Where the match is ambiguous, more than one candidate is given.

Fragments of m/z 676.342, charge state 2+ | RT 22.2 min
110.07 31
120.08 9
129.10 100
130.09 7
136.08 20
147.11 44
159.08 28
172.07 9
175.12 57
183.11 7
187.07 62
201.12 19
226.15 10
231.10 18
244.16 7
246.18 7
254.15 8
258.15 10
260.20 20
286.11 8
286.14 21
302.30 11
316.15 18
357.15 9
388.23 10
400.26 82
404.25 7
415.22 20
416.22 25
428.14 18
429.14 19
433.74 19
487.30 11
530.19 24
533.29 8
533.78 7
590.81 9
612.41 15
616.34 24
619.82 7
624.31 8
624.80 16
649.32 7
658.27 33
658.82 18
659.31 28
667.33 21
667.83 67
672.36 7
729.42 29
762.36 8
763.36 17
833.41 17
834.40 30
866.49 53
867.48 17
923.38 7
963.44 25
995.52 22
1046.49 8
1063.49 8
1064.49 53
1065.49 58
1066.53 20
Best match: NGNAEHLENVVR (99%)
Formula: C55H90N20O20; Calculated monoisotopic mass: 1350.6640 Da; Intensity explained: 26%; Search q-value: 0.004; Residues the ladder does not order: N1-G2, N9-V11
Peak identities: 110.07 [immonium H] | 172.07 [b(2)] | 175.12 [y(1)] | 286.11 [b(3)] | 357.15 [b(4)] | 433.74 [y(7)^2] | 487.30 [y(4)] | 533.78 [y(9)^2] | 590.81 [y(10)^2] | 616.34 [y(5)] | 667.33 [parent-H2O^2] | 667.83 [parent-NH3^2] | 729.42 [y(6)] | 866.49 [y(7)] | 995.52 [y(8)]

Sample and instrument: The proteins underwent trypsin digestion.